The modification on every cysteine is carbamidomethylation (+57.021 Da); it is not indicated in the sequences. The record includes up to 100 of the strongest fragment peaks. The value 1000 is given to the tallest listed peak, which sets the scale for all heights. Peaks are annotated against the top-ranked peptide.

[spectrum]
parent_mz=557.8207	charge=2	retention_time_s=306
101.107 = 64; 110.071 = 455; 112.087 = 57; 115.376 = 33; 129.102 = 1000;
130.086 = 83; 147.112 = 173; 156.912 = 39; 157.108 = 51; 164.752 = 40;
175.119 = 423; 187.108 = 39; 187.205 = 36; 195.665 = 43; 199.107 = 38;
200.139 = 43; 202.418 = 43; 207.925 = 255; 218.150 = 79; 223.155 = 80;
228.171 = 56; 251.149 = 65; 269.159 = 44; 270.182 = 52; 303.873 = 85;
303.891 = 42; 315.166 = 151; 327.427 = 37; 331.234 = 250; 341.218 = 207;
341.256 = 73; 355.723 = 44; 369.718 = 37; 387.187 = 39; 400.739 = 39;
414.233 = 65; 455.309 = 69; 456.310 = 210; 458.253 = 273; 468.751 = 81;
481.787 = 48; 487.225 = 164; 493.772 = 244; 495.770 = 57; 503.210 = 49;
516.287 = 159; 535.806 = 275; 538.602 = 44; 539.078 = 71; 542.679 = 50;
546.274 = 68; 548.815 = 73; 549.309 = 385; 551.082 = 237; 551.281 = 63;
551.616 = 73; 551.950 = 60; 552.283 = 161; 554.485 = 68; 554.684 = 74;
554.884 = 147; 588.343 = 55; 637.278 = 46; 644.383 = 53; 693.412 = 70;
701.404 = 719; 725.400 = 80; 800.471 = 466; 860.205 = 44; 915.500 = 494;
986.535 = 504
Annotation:
y1: 175.119
y4: 516.287
y5: 644.383
y6: 701.404
y7: 800.471
y7++: 400.739
y8: 915.500
y8++: 458.253
y9: 986.535
y9++: 493.772
b2: 200.139
b3: 315.166
b4: 414.233
y1-H2O: 157.108
a1: 101.107
precursor-H2O++: 548.815
precursor-NH3++: 549.309
R-NH3 immonium: 112.087
Proposed peptide: KADVGKNQVR (prob. 99%)
Modified residues: none; Formula: C46H83N17O15; Monoisotopic mass: 1113.6255 Da; Precursor mass error: +1.2 ppm; Source protein: Collagen alpha-6(VI) chain (COL6A6, A6NMZ7); Residues: 838-847; Species: Homo sapiens; Precursor neutral mass: 1113.627 Da; Residues whose order the peaks leave open: N7-V9

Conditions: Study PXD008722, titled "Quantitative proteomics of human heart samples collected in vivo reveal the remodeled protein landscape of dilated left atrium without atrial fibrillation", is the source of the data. The sample was sourced from Homo sapiens. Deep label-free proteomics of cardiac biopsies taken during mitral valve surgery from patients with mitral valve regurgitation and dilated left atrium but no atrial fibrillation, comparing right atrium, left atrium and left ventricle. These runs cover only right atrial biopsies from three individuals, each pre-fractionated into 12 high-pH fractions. Experimental condition: material: right atrium biopsy; clinical group: mitral valve regurgitation; fraction: 5. Digestion protease: trypsin. Run on Q Exactive, fragmented with HCD.